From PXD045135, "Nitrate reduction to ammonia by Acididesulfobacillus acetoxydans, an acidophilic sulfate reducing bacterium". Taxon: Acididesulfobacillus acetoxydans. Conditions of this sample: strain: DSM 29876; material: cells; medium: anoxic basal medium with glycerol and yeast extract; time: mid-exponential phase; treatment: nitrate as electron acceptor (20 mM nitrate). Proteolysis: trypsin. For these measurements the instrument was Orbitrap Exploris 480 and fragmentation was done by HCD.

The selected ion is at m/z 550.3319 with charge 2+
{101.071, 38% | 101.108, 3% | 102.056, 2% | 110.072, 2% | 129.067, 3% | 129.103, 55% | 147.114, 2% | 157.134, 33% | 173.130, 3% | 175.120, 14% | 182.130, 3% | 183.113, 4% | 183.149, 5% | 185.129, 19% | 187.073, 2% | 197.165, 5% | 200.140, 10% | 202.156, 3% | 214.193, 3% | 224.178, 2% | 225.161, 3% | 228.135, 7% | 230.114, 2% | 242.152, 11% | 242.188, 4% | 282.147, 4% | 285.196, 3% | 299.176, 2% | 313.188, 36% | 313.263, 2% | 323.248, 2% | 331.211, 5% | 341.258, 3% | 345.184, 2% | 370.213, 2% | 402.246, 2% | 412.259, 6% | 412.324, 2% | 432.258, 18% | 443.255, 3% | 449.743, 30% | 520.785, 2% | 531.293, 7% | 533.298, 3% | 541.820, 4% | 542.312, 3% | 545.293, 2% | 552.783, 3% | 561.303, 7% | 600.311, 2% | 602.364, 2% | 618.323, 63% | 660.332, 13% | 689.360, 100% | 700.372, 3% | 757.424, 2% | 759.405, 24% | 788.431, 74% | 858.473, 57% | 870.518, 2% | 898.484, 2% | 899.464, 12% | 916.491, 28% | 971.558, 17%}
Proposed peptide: KIVVEENIR, confident
Mods: none
Mass error: +8.7 ppm
Intensity explained: 20%
Cleavages seen: 7 of 8
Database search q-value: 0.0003
Neutral mass: 1098.649 Da
Residues whose order the peaks leave open: N7-I8
Peak annotations: y1 at 175.120; y3 at 402.246; y4 at 531.293; y5 at 660.332; y6 at 759.405; y7 at 858.473; y8 at 971.558; b2 at 242.188; b3 at 341.258; b2-H2O at 224.178; b2-NH3 at 225.161; b3-H2O at 323.248; a1 at 101.108; a2 at 214.193; a3 at 313.263; precursor-NH3^2+ at 541.820; Imm-E at 102.056